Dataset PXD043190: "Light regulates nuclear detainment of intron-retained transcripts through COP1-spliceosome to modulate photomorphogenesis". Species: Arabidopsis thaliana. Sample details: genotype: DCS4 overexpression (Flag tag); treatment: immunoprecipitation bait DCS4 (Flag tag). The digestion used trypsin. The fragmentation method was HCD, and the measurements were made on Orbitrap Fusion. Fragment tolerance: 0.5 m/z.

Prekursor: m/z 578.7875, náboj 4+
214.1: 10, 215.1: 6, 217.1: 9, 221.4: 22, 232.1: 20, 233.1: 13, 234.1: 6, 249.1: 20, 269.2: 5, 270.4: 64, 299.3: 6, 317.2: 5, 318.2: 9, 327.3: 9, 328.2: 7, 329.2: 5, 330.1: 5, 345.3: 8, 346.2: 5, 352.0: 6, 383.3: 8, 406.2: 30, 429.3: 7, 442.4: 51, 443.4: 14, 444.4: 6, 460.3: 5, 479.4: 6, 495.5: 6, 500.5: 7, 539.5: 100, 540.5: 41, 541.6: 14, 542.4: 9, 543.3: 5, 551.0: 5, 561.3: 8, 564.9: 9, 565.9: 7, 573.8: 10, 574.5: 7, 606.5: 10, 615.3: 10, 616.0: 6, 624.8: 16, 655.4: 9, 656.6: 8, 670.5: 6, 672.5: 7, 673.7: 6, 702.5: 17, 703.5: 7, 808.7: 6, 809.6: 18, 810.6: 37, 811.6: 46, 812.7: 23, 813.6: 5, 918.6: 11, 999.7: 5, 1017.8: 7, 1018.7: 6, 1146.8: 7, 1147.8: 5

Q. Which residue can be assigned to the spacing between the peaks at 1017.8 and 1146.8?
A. The gap amounts to 129.0; the matching residue is glutamate (E) at residue mass 129.0.

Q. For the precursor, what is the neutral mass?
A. (m/z − 1.00728) × 4 = 2311.121 Da.

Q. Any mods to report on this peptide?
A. Yes, modified as follows: oxidation on M1 and oxidation on M7.

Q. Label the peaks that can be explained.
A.
  232.1 y2
  345.3 y3
  442.4 y4
  539.5 y5
  270.4 y5^2
  702.5 y6
  352.0 y6^2
  249.1 b2
  672.5 b6
  1017.8 b9
  1146.8 b10
  573.8 b10^2
  214.1 y2-H2O
  327.3 y3-H2O
  429.3 b4-H2O
  655.4 b6-NH3
  999.7 b9-H2O
  564.9 b10-H2O^2
  615.3 b11-H2O^2
  318.2 a3
  918.6 y8 or b8
  443.4 y4 iso1
  540.5 y5 iso1
  703.5 y6 iso1
  1147.8 b10 iso1

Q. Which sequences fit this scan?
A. M(+15.99)TPTKPM(+15.99)VVETFSEYPPLGR
How sure: 99%
Competing matches: none

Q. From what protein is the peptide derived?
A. Elongation factor 1-alpha 1 (A1, P0DH99), residues 392 to 411 (shared; other genes: 5).

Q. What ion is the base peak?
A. Peak m/z 539.5 -> y5: the last 5 residues (PPLGR), charge 1+.